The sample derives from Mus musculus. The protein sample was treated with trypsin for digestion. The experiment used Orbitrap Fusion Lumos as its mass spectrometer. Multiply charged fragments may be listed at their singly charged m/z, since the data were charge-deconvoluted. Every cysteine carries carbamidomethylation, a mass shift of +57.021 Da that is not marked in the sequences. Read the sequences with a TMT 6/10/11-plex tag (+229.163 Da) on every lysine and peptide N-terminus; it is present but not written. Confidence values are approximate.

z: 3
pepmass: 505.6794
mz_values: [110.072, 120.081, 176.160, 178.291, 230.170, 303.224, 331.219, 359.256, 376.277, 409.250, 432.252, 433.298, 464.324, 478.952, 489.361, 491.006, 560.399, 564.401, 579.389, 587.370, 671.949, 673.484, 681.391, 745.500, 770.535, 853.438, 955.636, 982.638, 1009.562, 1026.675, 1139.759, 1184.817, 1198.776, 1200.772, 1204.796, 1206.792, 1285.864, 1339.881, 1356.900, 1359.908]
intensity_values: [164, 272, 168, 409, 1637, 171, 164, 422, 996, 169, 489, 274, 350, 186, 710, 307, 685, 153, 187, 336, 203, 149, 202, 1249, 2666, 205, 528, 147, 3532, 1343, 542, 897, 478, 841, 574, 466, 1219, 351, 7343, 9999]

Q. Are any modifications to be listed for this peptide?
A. No, nothing to report.

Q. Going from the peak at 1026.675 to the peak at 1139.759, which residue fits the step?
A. The gap comes to 113.084. The residue that fits is leucine or isoleucine (L/I), residue mass 113.084.

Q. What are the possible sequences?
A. {"TGKPIAIK": 0.99}

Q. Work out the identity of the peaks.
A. {"230.170": "cleaved tag", "303.224": "a1", "331.219": "b1", "376.277": "y1", "489.361": "y2", "560.399": "y3", "564.401": "y6^2+", "673.484": "y4", "745.500": "b3", "770.535": "y5", "955.636": "b5", "1026.675": "b6", "1139.759": "b7", "1184.817": "y7"}

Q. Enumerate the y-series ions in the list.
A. y1, y2, y3, y4, y5, y6 and y7.

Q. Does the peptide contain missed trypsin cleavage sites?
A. None were missed.